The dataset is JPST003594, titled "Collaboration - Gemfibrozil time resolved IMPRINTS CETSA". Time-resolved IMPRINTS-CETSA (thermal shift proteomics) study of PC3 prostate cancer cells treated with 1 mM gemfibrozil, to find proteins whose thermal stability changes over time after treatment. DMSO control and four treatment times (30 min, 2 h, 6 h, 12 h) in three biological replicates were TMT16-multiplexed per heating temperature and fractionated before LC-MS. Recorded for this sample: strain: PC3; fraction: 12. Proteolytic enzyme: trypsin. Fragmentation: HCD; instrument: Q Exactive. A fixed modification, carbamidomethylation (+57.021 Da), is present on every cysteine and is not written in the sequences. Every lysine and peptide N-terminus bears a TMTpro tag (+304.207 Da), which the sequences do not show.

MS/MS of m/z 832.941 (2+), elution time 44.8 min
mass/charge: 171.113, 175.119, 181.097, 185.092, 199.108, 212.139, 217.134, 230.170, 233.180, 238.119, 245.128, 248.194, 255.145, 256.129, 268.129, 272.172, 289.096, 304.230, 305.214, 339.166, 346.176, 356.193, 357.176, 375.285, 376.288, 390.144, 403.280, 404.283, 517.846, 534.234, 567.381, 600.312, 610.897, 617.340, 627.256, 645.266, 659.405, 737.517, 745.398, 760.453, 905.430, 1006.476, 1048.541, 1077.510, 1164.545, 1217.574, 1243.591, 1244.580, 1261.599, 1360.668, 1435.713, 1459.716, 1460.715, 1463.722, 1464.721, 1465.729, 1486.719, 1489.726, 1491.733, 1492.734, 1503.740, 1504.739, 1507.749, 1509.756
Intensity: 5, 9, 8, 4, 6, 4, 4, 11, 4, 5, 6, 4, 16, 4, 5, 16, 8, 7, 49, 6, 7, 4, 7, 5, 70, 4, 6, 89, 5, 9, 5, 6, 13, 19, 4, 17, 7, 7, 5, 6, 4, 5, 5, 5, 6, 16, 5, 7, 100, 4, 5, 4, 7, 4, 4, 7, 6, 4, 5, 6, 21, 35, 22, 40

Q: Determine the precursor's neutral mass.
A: The calculation (m/z − 1.00728) × 2 returns 1663.867 Da.

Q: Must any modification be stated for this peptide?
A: No, nothing to report.

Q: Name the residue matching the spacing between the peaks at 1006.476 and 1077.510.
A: The peaks are 71.034 apart, matching alanine (A) with residue mass 71.037.

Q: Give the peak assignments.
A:
1261.599: y11+
404.283: b1+
376.288: a1+
305.214: tag ion
617.340: y5+
645.266: PSATCQ internal
255.145: y2-NH3+
272.172: y2+
175.119: y1+
181.097: TP-H2O internal
289.096: CQ internal
659.405: b4+
346.176: PFT internal
1244.580: y11-NH3+
357.176: PSAT internal
245.128: PF internal
199.108: TP internal
1164.545: y10+
760.453: b5+
600.312: y5-NH3+
745.398: y6+
1006.476: y8+
1243.591: y11-H2O+
238.119: PSA-H2O internal
1048.541: b7+
1077.510: y9+
171.113: TP-CO internal
185.092: PS internal
356.193: y3-NH3+
905.430: y7+
390.144: TCQ internal
217.134: PF-CO internal
256.129: PSA internal

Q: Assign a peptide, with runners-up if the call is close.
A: VPSATCQPFTPR
ID confidence: 0.99

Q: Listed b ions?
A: b1, b4, b5 and b7.

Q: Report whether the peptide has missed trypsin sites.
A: Missed sites: 0.

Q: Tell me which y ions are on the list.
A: y1, y2, y5, y6, y7, y8, y9, y10 and y11.